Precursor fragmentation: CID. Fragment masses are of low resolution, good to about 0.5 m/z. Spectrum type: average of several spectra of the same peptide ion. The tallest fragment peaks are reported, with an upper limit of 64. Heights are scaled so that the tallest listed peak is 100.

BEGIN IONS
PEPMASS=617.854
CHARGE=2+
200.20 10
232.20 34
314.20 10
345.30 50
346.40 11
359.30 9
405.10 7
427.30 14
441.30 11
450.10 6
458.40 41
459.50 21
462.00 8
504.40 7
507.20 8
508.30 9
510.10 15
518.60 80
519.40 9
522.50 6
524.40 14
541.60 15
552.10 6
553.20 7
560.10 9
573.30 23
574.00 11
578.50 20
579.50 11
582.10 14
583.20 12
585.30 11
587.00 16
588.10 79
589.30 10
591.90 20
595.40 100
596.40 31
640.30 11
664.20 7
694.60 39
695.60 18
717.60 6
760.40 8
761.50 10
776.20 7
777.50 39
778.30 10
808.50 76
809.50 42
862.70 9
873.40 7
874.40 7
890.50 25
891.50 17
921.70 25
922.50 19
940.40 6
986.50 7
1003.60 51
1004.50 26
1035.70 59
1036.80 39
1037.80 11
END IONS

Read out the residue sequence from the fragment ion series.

Given a precursor m/z of 617.854 and a charge of 2+, the neutral mass equals 1233.693 Da.

Here is the y series, read from the C-terminus and starting from water plus a proton (19.018):
y2 232.20: +213.18 = possibly G + R, or N + V
y3 345.30: +113.10 = L/I
y4 458.40: +113.10 = L/I
y5 595.40: +137.00 = H
y6 694.60: +99.20 = V
y7 808.50: +113.90 = N
y8 921.70: +113.20 = L/I
y9 1035.70: +114.00 = N
The gap from the last y ion to the whole peptide (MH+) is 199.00, which corresponds to possibly A + K/Q

The b ions, taken from the N-terminus, build up from a proton (1.007):
b2 200.20: +199.19 = possibly A + K/Q
b3 314.20: +114.00 = N
b4 427.30: +113.10 = L/I
b6 640.30: +213.00 = possibly G + R, or N + V
b7 777.50: +137.20 = H
b8 890.50: +113.00 = L/I
b9 1003.60: +113.10 = L/I
Going from the last b ion to the whole peptide (MH+ minus water): 213.09 = possibly G + R, or N + V

So far the sequence reads [199.19]NLNVHLL[213.18], with masses in place of the unread parts. Mass does not tell L from I, so L stands for either.

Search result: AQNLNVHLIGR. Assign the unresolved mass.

Gap 199.19 -> AQ (199.096)
Gap 213.18 -> GR (213.123)
The whole peptide comes to 1233.694 Da, against 1233.693 measured.

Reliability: high
Marked peaks:
595.40  y5
518.60  y9^2
808.50  y7
1035.70  y9
1003.60  b9
345.30  y3
809.50  y7 13C
458.40  y4
777.50  b7
694.60  y6
1036.80  y9 13C
232.20  y2
596.40  y5 13C
1004.50  b9 13C
890.50  b8
921.70  y8
695.60  y6 13C
891.50  b8 13C
427.30  b4
524.40  b5-NH3
640.30  b6
314.20  b3
200.20  b2
760.40  b7-NH3
405.10  y7^2
873.40  b8-NH3
986.50  b9-NH3